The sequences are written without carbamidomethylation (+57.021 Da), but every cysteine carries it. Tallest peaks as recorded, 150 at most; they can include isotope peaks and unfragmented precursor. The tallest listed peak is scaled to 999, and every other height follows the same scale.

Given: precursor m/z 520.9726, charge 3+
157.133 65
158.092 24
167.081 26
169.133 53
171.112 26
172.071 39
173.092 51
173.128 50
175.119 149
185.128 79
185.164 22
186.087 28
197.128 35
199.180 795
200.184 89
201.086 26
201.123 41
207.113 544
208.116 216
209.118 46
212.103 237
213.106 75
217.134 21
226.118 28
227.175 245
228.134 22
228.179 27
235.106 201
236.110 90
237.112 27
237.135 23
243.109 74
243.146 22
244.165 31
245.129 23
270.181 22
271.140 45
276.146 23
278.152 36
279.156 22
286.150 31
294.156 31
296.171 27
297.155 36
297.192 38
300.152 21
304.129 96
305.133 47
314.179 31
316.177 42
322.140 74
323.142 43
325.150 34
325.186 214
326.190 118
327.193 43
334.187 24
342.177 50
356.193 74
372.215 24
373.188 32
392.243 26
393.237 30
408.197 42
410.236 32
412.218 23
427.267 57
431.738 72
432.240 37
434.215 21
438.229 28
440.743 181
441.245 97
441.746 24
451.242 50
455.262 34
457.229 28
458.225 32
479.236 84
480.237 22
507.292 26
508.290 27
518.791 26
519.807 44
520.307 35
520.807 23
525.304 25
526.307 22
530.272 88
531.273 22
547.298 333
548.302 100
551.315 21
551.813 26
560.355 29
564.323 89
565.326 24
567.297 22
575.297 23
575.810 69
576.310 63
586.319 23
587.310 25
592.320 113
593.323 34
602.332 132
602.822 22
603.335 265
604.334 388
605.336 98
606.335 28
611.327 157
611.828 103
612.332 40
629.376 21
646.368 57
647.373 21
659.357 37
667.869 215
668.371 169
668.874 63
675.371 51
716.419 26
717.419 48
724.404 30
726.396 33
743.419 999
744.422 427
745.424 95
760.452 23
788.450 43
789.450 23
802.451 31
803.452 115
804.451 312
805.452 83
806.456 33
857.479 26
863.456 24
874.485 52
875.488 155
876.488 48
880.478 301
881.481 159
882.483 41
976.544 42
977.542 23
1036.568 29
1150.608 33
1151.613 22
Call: LIIANGVHPVPFQR, probability 0.99
Formula: C73H117N21O17; Monoisotopic mass: 1559.8936 Da; Precursor mass error: +1.5 ppm; Bond coverage: 10 of 13; Species: Ruegeria pomeroyi; Order not fixed by the main ion series: G6-V7, P11-Q13
Ions assigned: 175.119 is y1; 547.298 is y4; 646.368 is y5; 743.419 is y6; 372.215 is y6^2+; 880.478 is y7; 440.743 is y7^2+; 1036.568 is y9; 518.791 is y9^2+; 1150.608 is y10; 575.810 is y10^2+; 611.327 is y11^2+; 667.869 is y12^2+; 724.404 is y13^2+; 227.175 is b2; 158.092 is y1-NH3; 286.150 is y2-NH3; 530.272 is y4-NH3; 726.396 is y6-NH3; 863.456 is y7-NH3; 567.297 is y10-NH3^2+; 659.357 is y12-NH3^2+; 199.180 is a2; 157.133 is int IA-CO; 169.133 is int PV-CO; 172.071 is int NG; 185.128 is int IA; 186.087 is int AN; 197.128 is int PV; 217.134 is int PF-CO; 237.135 is int VH; 243.109 is int ANG; 245.129 is int PF; 271.140 is int NGV; 294.156 is int GVH; 334.187 is int VHP; 342.177 is int ANGV; 356.193 is int IANG; 373.188 is int PFQ; 408.197 is int NGVH; 200.184 is a2 13C; 228.179 is b2 13C; 441.245 is y7^2+ 13C; 441.746 is y7^2+ 13C2; 531.273 is y4-NH3 13C; 548.302 is y4 13C; 576.310 is y10^2+ 13C; 611.828 is y11^2+ 13C; 612.332 is y11^2+ 13C2; 647.373 is y5 13C; 668.371 is y12^2+ 13C; 668.874 is y12^2+ 13C2; 744.422 is y6 13C; 745.424 is y6 13C2; 881.481 is y7 13C; 882.483 is y7 13C2; 1151.613 is y10 13C

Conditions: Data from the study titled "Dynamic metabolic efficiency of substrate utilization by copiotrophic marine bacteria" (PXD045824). The study's record names Alteromonas macleodii and Ruegeria pomeroyi DSS-3. Peptides were produced with trypsin as the protease. Acquired on Orbitrap Fusion.